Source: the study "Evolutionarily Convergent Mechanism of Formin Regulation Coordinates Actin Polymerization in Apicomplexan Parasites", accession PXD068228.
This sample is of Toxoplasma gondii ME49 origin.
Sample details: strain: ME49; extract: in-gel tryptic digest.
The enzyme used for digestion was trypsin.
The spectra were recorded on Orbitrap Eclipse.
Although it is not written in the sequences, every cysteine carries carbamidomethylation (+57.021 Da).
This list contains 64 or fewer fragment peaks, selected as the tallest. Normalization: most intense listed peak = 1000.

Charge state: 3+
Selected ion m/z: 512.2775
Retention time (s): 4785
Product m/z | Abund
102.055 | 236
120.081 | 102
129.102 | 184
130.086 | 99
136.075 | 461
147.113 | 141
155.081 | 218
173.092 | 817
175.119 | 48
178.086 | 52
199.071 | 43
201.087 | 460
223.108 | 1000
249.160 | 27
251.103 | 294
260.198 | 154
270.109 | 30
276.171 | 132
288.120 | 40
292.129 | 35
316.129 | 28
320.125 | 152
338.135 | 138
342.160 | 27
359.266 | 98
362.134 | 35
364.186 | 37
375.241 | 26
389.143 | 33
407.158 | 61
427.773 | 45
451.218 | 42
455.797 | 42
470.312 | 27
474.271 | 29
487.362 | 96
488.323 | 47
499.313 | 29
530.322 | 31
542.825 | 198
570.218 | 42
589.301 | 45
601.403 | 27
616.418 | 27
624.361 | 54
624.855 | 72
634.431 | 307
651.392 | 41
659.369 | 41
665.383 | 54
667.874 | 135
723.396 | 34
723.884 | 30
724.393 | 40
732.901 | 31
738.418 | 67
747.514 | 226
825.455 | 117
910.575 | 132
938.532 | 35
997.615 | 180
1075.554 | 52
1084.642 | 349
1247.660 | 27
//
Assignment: AESYSSYIFKVLK
Confidence: very strong
Molecular formula: C73H111N15O21
Calculated mass: 1533.8079 Da
Error: +1.8 ppm
Intensity explained: 82%
Interpreted peaks:
m/z 223.11: internal-SY-CO
m/z 173.09: a2+
m/z 136.08: immonium Y
m/z 201.09: b2+
m/z 1084.64: y9+
m/z 634.43: y5+
m/z 251.10: internal-SY
m/z 102.06: immonium E
m/z 747.51: y6+
m/z 542.83: y9++
m/z 129.10: y1-H2O+
m/z 997.62: y8+
m/z 260.20: y2+
m/z 320.13: internal-SYS-H2O
m/z 147.11: y1+
m/z 338.14: internal-SYS
m/z 667.87: y11++
m/z 276.17: internal-FK
m/z 910.58: y7+
m/z 120.08: immonium F
m/z 130.09: y1-NH3+
m/z 359.27: y3+
m/z 487.36: y4+
m/z 624.36: y10++
m/z 488.32: internal-IFKV
m/z 451.22: internal-SSYI
m/z 455.80: y7++
m/z 288.12: b3+
m/z 364.19: internal-SYI
m/z 723.40: y12-H2O++
m/z 270.11: b3-H2O+
m/z 723.88: y12-NH3++
m/z 499.31: y8++
m/z 375.24: internal-FKV